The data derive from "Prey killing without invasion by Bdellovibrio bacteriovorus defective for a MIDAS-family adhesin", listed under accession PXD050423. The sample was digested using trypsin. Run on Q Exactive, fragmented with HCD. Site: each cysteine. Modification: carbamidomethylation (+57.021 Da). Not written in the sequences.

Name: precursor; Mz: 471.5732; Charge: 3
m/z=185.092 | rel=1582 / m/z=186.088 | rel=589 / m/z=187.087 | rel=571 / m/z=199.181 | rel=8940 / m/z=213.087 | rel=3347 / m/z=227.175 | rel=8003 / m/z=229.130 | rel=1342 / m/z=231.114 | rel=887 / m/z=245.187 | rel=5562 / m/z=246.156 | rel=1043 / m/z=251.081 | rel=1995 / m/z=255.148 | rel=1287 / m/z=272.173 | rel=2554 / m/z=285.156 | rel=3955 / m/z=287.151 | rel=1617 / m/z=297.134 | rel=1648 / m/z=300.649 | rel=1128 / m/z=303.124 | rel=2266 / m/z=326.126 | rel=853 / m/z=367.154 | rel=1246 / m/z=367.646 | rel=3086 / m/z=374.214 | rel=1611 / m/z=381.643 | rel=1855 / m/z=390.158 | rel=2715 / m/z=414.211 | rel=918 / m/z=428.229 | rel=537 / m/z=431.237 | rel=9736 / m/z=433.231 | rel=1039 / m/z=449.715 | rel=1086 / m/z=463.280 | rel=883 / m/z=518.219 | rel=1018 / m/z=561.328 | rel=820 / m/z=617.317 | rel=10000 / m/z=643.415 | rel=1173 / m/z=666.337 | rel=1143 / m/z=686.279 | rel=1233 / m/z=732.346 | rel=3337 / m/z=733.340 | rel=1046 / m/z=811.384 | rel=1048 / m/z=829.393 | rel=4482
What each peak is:
229.130 → y2-NH3
246.156 → y2
285.156 → b3
300.649 → y5-NH3 2+
374.214 → y3
414.211 → y4-NH3
428.229 → int(QWL)
431.237 → y4
617.317 → y5
732.346 → y6
811.384 → y7-H2O
829.393 → y7
Rank 1: GVQWLPDWGQAR (prob. 0.50) or GVQWIPDWGQAR (prob. 0.50)
Precursor neutral mass: 1411.698 Da